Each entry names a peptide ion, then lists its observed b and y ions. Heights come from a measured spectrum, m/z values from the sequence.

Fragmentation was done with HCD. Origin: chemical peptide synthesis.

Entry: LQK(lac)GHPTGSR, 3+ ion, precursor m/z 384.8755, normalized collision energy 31
175.119 : 0.10 [y1]
242.150 : 0.17 [b2]
259.140 : 0.55 [y5²⁺]
262.151 : 0.03 [y2]
319.172 : 0.18 [y3]
327.670 : 0.14 [y6²⁺]
356.180 : 0.19 [y7²⁺]
367.203 : 0.17 [b6²⁺]
420.220 : 0.23 [y4]
442.266 : 0.03 [b3]
456.238 : 1.00 [y8²⁺]
489.754 : 0.01 [b9²⁺]
517.273 : 0.98 [y5]
520.268 : 0.23 [y9²⁺]
636.346 : 0.06 [b5]
654.332 : 0.04 [y6]
711.353 : 0.16 [y7]
911.469 : 0.02 [y8]

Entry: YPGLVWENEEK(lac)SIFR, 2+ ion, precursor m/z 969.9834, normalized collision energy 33
175.119 : 0.10 [y1]
261.123 : 0.09 [b2]
318.145 : 0.28 [b3]
322.187 : 0.05 [y2]
431.229 : 0.16 [b4]
435.271 : 0.03 [y3]
522.303 : 0.08 [y4]
530.297 : 0.10 [b5]
705.338 : 0.01 [y10²⁺]
716.377 : 0.02 [b6]
722.420 : 0.10 [y5]
845.419 : 0.02 [b7]
851.462 : 0.11 [y6]
888.452 : 0.10 [y14²⁺]
980.505 : 0.08 [y7]
1088.505 : 0.01 [b9]
1094.548 : 0.30 [y8]
1217.547 : 0.01 [b10]
1223.590 : 0.39 [y9]
1409.670 : 1.00 [y10]
1508.738 : 0.46 [y11]
1621.822 : 0.05 [y12]
1678.844 : 0.17 [y13]
1775.896 : 0.01 [y14]

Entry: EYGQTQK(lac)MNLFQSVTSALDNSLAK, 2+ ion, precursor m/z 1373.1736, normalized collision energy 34
147.113 : 0.34 [y1]
218.150 : 0.43 [y2]
293.113 : 0.24 [b2]
418.266 : 0.26 [y4]
532.309 : 0.75 [y5]
647.336 : 0.81 [y6]
760.420 : 0.54 [y7]
831.457 : 0.45 [y8]
918.489 : 0.74 [y9]
1019.537 : 1.00 [y10]
1118.605 : 0.27 [y11]
1205.637 : 0.56 [y12]
1333.696 : 0.35 [y13]
1480.764 : 0.62 [y14]

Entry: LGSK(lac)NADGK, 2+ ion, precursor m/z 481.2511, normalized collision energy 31
147.113 : 0.74 [y1]
171.113 : 0.18 [b2]
204.134 : 0.58 [y2]
258.145 : 0.04 [b3]
319.161 : 0.23 [y3]
322.174 : 0.01 [b6²⁺]
352.682 : 0.10 [y6²⁺]
390.198 : 0.23 [y4]
396.198 : 0.19 [y7²⁺]
424.709 : 0.16 [y8²⁺]
504.241 : 0.36 [y5]
572.304 : 0.15 [b5]
643.341 : 0.03 [b6]
704.357 : 0.18 [y6]
758.368 : 0.07 [b7]
791.389 : 0.31 [y7]
815.389 : 0.21 [b8]
848.411 : 1.00 [y8]

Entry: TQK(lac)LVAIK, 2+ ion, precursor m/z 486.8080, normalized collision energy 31
147.113 : 0.83 [y1]
230.114 : 0.58 [b2]
260.197 : 0.26 [y2]
321.695 : 0.01 [b5²⁺]
331.234 : 0.56 [y3]
357.213 : 0.02 [b6²⁺]
372.255 : 0.04 [y6²⁺]
430.230 : 0.27 [b3]
430.302 : 0.28 [y4]
436.284 : 0.20 [y7²⁺]
543.314 : 0.08 [b4]
543.386 : 0.49 [y5]
642.382 : 0.04 [b5]
713.419 : 0.08 [b6]
743.503 : 1.00 [y6]
826.503 : 0.02 [b7]
871.561 : 0.06 [y7]

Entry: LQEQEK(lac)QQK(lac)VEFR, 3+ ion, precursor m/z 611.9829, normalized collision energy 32
175.119 : 0.54 [y1]
226.119 : 0.11 [y3²⁺]
242.150 : 0.30 [b2]
322.187 : 0.34 [y2]
375.711 : 0.02 [y5²⁺]
414.709 : 0.01 [b6²⁺]
451.230 : 0.38 [y3]
499.251 : 0.11 [b4]
503.769 : 0.01 [y7²⁺]
550.298 : 0.54 [y4]
603.828 : 0.01 [y8²⁺]
628.294 : 0.21 [b5]
642.825 : 0.07 [b9²⁺]
668.349 : 0.01 [y9²⁺]
732.378 : 0.05 [y10²⁺]
750.414 : 0.47 [y5]
796.899 : 1.00 [y11²⁺]
878.473 : 0.32 [y6]
956.468 : 0.06 [b7]
1006.532 : 0.33 [y7]
1084.527 : 0.05 [b8]
1284.643 : 0.01 [b9]

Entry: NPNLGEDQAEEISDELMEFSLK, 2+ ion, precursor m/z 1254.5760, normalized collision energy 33
147.113 : 0.20 [y1]
212.103 : 1.00 [b2]
326.146 : 0.32 [b3]
347.229 : 0.15 [y3]
439.230 : 0.17 [b4]
494.297 : 0.29 [y4]
623.340 : 0.19 [y5]
754.380 : 0.23 [y6]
867.464 : 0.15 [y7]
996.507 : 0.19 [y8]
1111.534 : 0.14 [y9]
1198.566 : 0.55 [y10]
1311.650 : 0.23 [y11]
1569.735 : 0.18 [y13]
1640.772 : 0.17 [y14]

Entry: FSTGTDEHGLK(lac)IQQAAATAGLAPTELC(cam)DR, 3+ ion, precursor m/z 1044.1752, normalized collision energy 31
175.119 : 0.64 [y1]
225.592 : 0.07 [y3²⁺]
235.108 : 0.05 [b2]
290.146 : 0.07 [y2]
346.655 : 0.14 [y5²⁺]
438.180 : 0.03 [b8²⁺]
445.705 : 0.03 [y7²⁺]
601.795 : 0.01 [y11²⁺]
609.251 : 0.03 [b6]
679.833 : 0.04 [b12²⁺]
687.838 : 0.02 [y13²⁺]
723.356 : 0.03 [y14²⁺]
738.294 : 0.02 [b7]
743.862 : 0.07 [b13²⁺]
758.875 : 0.12 [y15²⁺]
807.892 : 0.36 [b14²⁺]
822.904 : 0.01 [y16²⁺]
843.410 : 1.00 [b15²⁺]
878.929 : 0.17 [b16²⁺]
890.404 : 0.06 [y7]
914.447 : 0.24 [b17²⁺]
932.374 : 0.02 [b9]
964.971 : 0.12 [b18²⁺]
1000.490 : 0.03 [b19²⁺]
1029.000 : 0.20 [b20²⁺]
1043.533 : 0.10 [y19²⁺]
1074.525 : 0.10 [y9]
1085.542 : 0.01 [b21²⁺]
1121.061 : 0.04 [b22²⁺]
1128.586 : 0.01 [y21²⁺]
1131.546 : 0.55 [y10]
1197.116 : 0.01 [y22²⁺]
1245.575 : 0.49 [b11]
1319.151 : 0.01 [y24²⁺]
1358.659 : 0.41 [b12]
1445.705 : 0.02 [y14]
1486.717 : 0.14 [b13]
1492.225 : 0.01 [y28²⁺]
1516.742 : 0.04 [y15]
1614.776 : 0.07 [b14]
1685.813 : 0.02 [b15]
1756.850 : 0.06 [b16]
1885.944 : 0.01 [y18]

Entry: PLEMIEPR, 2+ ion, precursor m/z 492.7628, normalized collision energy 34
175.119 : 0.23 [y1]
211.144 : 0.26 [b2]
272.172 : 0.75 [y2]
340.187 : 0.17 [b3]
401.214 : 0.06 [y3]
471.227 : 0.07 [b4]
514.298 : 0.14 [y4]
645.339 : 0.39 [y5]
774.381 : 1.00 [y6]
887.466 : 0.55 [y7]

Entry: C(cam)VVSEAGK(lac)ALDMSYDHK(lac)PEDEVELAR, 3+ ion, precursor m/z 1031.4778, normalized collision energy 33
175.119 : 0.38 [y1]
359.240 : 0.07 [y3]
716.394 : 0.20 [y6]
831.421 : 0.12 [y7]
945.931 : 0.11 [y15²⁺]
1057.516 : 1.00 [y9]
1059.986 : 0.09 [y17²⁺]
1095.505 : 0.17 [y18²⁺]
1224.073 : 0.14 [y20²⁺]
1257.632 : 0.25 [y10]
1259.592 : 0.19 [y21²⁺]
1394.691 : 0.25 [y11]

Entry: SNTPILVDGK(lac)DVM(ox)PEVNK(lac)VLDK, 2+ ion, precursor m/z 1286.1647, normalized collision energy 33
147.113 : 0.09 [y1]
202.082 : 0.20 [b2]
262.140 : 0.20 [y2]
303.130 : 0.25 [b3]
375.224 : 0.37 [y3]
400.183 : 0.11 [b4]
474.292 : 0.17 [y4]
513.267 : 0.12 [b5]
626.351 : 0.07 [b6]
674.408 : 0.11 [y5]
725.419 : 0.12 [b7]
788.451 : 0.33 [y6]
887.520 : 0.13 [y7]
1113.615 : 1.00 [y9]
1260.650 : 0.28 [y10]
1359.719 : 0.12 [y11]
1474.746 : 0.11 [y12]
1731.883 : 0.17 [y14]
1783.878 : 0.14 [b16]
1846.910 : 0.17 [y15]

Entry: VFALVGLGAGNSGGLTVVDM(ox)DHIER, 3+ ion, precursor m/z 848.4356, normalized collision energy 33
175.119 : 0.24 [y1]
247.144 : 0.65 [b2]
304.162 : 0.14 [y2]
318.181 : 1.00 [b3]
417.246 : 0.17 [y3]
431.265 : 0.35 [b4]
515.735 : 0.03 [y8²⁺]
530.334 : 0.06 [b5]
554.305 : 0.30 [y4]
587.355 : 0.08 [b6]
615.793 : 0.05 [y10²⁺]
669.331 : 0.11 [y5]
672.335 : 0.03 [y11²⁺]
729.356 : 0.03 [y13²⁺]
772.872 : 0.09 [y14²⁺]
816.367 : 0.20 [y6]
829.894 : 0.03 [y15²⁺]
858.404 : 0.07 [y16²⁺]
893.923 : 0.06 [y17²⁺]
922.434 : 0.16 [y18²⁺]
931.394 : 0.31 [y7]
978.976 : 0.06 [y19²⁺]
1007.487 : 0.16 [y20²⁺]
1030.462 : 0.40 [y8]
1057.021 : 0.11 [y21²⁺]
1129.531 : 0.23 [y9]
1230.578 : 0.35 [y10]
1343.662 : 0.07 [y11]
1400.684 : 0.06 [y12]
1457.705 : 0.16 [y13]
1544.737 : 0.11 [y14]
1715.802 : 0.04 [y16]

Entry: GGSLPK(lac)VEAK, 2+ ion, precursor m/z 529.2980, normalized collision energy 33
115.050 : 0.01 [b2]
147.113 : 0.04 [y1]
202.082 : 0.19 [b3]
218.150 : 0.13 [y2]
315.166 : 0.02 [b4]
347.193 : 0.04 [y3]
372.219 : 0.29 [y6²⁺]
412.219 : 0.01 [b5]
428.761 : 0.03 [y7²⁺]
446.261 : 0.09 [y4]
646.377 : 0.06 [y5]
743.430 : 1.00 [y6]
840.446 : 0.03 [b8]
856.514 : 0.04 [y7]
943.546 : 0.01 [y8]

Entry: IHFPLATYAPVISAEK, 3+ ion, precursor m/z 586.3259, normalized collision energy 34
147.113 : 0.15 [y1]
251.150 : 0.22 [b2]
276.155 : 0.04 [y2]
347.193 : 0.11 [y3]
372.219 : 0.27 [y7²⁺]
390.724 : 0.03 [b7²⁺]
398.219 : 0.47 [b3]
407.737 : 0.02 [y8²⁺]
434.225 : 0.30 [y4]
547.309 : 0.38 [y5]
608.355 : 0.10 [b5]
646.377 : 0.19 [y6]
679.393 : 0.15 [b6]
743.430 : 1.00 [y7]
780.440 : 0.21 [b7]
814.467 : 0.17 [y8]
943.504 : 0.06 [b8]
977.530 : 0.05 [y9]
1014.541 : 0.04 [b9]